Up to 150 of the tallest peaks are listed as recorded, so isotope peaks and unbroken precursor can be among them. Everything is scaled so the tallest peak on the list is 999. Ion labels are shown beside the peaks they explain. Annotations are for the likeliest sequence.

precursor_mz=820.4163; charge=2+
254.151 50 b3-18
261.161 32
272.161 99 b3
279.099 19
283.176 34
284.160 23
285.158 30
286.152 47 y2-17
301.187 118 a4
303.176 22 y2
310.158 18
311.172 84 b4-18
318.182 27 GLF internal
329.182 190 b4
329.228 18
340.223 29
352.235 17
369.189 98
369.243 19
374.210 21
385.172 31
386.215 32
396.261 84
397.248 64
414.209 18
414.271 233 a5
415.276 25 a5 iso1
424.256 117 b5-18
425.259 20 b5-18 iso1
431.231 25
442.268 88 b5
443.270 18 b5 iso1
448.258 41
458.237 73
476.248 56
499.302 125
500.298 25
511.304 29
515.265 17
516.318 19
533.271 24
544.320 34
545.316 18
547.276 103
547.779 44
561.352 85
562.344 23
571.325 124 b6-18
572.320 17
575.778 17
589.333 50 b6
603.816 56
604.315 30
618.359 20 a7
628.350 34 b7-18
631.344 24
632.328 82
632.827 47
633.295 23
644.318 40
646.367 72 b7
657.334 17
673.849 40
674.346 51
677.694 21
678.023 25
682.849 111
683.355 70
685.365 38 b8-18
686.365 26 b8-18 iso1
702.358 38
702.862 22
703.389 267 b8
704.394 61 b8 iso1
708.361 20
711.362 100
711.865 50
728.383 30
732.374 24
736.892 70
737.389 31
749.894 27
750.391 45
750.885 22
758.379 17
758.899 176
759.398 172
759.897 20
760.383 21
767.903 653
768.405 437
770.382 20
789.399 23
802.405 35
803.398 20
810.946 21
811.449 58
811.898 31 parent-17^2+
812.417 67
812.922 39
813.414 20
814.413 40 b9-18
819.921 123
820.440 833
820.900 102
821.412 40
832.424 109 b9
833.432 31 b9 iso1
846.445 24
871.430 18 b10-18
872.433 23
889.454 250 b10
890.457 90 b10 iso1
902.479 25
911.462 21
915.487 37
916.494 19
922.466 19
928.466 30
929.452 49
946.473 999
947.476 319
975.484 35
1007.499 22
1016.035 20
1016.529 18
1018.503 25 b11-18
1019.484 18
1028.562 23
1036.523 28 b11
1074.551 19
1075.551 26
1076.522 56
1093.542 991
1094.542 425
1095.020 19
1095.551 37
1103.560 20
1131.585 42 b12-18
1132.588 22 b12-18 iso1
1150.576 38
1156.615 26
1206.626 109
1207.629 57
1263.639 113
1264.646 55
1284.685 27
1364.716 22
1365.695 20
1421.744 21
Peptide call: LGTGLFGGEGFIM(+57.02)QR
Certainty: uncertain
Could also be: LGTGLFGGE(+57.02)GFIMQR [outside chance]
Positional isomers that this scan does not fully resolve.

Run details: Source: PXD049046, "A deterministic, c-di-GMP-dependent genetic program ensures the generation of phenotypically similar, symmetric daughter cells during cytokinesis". Derived from Myxococcus xanthus. Recorded for this sample: material: cells; treatment: biotin 100 µM and cephalexin 35 µg/ml; time: 4 h; medium: 1% CTT liquid medium; extract: streptavidin enrichment of biotinylated proteins, on-bead tryptic digest. Proteolytic enzyme: trypsin. The spectra come from Orbitrap Exploris 480, and fragmentation was by HCD.